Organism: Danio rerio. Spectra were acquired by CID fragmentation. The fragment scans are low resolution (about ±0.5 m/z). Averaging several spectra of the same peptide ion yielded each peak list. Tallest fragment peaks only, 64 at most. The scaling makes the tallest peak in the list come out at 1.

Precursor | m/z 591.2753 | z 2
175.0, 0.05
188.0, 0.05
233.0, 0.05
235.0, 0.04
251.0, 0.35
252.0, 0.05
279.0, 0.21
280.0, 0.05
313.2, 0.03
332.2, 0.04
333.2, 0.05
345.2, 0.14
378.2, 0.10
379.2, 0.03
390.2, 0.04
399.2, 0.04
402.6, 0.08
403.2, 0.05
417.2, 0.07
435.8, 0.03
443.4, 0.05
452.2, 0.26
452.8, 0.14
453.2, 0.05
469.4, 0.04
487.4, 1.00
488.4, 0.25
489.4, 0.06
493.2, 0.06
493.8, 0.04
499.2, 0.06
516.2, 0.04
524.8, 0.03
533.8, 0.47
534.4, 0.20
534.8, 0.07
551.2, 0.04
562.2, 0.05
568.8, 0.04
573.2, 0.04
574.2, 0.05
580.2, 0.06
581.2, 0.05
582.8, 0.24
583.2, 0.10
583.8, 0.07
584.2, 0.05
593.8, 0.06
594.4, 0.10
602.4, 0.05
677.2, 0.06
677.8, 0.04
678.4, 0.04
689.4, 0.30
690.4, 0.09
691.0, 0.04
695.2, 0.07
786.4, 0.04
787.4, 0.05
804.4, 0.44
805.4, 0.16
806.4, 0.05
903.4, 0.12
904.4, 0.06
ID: DYVDSDPSKR - secure
Modified residues: none
Intensity explained: 64%
Order not shown by the fragments: S8-R10
Peak labels:
175.0, 0.05 ?
188.0, 0.05 ?
233.0, 0.05 ?
235.0, 0.04 ?
251.0, 0.35 a2
252.0, 0.05 ?
279.0, 0.21 b2
280.0, 0.05 ?
313.2, 0.03 ?
332.2, 0.04 ?
333.2, 0.05 ?
345.2, 0.14 y6^2+
378.2, 0.10 b3
379.2, 0.03 b3 iso1
390.2, 0.04 y3
399.2, 0.04 ?
402.6, 0.08 ?
403.2, 0.05 ?
417.2, 0.07 ?
435.8, 0.03 ?
443.4, 0.05 ?
452.2, 0.26 y8^2+
452.8, 0.14 ?
453.2, 0.05 ?
469.4, 0.04 ?
487.4, 1.00 y4
488.4, 0.25 y4 iso1
489.4, 0.06 ?
493.2, 0.06 b4
493.8, 0.04 ?
499.2, 0.06 ?
516.2, 0.04 ?
524.8, 0.03 ?
533.8, 0.47 y9^2+
534.4, 0.20 ?
534.8, 0.07 ?
551.2, 0.04 ?
562.2, 0.05 b5-H2O
568.8, 0.04 ?
573.2, 0.04 ?
574.2, 0.05 ?
580.2, 0.06 b5
581.2, 0.05 ?
582.8, 0.24 ?
583.2, 0.10 ?
583.8, 0.07 ?
584.2, 0.05 ?
593.8, 0.06 ?
594.4, 0.10 ?
602.4, 0.05 y5
677.2, 0.06 b6-H2O
677.8, 0.04 ?
678.4, 0.04 ?
689.4, 0.30 y6
690.4, 0.09 y6 iso1
691.0, 0.04 ?
695.2, 0.07 b6
786.4, 0.04 y7-H2O
787.4, 0.05 y7-NH3
804.4, 0.44 y7
805.4, 0.16 y7 iso1
806.4, 0.05 ?
903.4, 0.12 y8
904.4, 0.06 y8 iso1